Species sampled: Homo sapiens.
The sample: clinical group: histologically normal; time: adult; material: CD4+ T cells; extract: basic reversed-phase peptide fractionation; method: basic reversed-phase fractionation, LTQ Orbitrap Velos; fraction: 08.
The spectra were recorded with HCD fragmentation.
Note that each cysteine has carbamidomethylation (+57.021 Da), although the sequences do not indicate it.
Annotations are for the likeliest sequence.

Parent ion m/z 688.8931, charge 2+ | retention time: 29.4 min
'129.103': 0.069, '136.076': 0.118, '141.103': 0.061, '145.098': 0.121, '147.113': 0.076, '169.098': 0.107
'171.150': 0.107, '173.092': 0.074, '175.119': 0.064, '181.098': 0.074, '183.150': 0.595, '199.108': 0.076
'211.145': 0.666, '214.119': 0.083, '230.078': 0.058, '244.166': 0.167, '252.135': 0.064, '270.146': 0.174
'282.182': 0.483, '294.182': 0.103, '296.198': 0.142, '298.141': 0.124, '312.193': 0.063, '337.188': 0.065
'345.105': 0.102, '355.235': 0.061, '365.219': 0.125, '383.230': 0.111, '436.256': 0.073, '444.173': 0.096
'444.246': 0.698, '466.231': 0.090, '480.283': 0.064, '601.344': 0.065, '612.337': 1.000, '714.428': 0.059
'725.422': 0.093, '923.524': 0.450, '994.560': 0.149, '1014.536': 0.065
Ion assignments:
* 147.113 = y1 +K
* 444.246 = y4 +PAE
* 612.337 = y6 +PA
* 725.422 = y7 +I
* 923.524 = y9 +PT
* 994.560 = y10 +A
* 173.092 = b2 +TA
* 270.146 = b3 +P
* 383.230 = b4 +L
* 129.103 = y1-H2O
* 252.135 = b3-H2O
* 365.219 = b4-H2O
* 436.256 = b5-H2O
* 145.098 = a2
* 355.235 = a4
* 141.103 = internal AP-CO
* 169.098 = internal AP
* 181.098 = internal PT-H2O
* 183.150 = internal PL-CO
* 199.108 = internal PT
* 211.145 = internal PL
* 282.182 = internal APL
* 294.182 = internal PTI-H2O
* 298.141 = internal PAE
* 312.193 = internal PTI
* 337.188 = internal PAPA
* 466.231 = internal PAPAE
* 480.283 = internal PLAPT
First choice: TAPLAPTIPAPAEK
Estimated confidence: 99%
Chemical formula: C63H105N15O19
Theoretical neutral mass: 1375.7711 Da